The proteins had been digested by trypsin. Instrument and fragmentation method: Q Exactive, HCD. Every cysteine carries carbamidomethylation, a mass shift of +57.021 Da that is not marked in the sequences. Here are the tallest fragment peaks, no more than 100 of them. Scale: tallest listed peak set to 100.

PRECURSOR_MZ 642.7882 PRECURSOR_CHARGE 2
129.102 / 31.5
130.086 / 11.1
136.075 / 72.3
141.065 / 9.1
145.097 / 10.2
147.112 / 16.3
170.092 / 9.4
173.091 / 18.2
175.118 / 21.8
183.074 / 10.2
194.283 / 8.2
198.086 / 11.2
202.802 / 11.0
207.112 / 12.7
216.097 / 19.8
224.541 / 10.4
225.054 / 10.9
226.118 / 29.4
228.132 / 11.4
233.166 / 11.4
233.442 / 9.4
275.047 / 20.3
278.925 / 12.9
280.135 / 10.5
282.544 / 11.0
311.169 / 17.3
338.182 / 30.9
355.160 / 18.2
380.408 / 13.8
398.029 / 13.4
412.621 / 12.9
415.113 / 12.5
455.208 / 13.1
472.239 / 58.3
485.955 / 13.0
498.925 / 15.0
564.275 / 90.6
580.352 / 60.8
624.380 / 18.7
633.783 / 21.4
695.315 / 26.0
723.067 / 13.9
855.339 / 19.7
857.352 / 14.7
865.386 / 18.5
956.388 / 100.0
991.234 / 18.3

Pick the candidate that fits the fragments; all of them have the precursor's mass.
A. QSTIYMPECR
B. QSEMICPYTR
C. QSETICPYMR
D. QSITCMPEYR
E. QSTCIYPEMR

D fits best. Matched fragment ions of the b and y series: 3 for A, 2 for B, 2 for C, 7 for D and 3 for E.

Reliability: high
What each peak is:
y(7): 956.39
y(4): 564.28
imm Y: 136.08
y(2): 338.18
y(5): 695.32
y(1): 175.12
prec-18^2: 633.78
b(2): 216.10
y(6): 855.34
b(3)-18: 311.17
b(2)-18: 198.09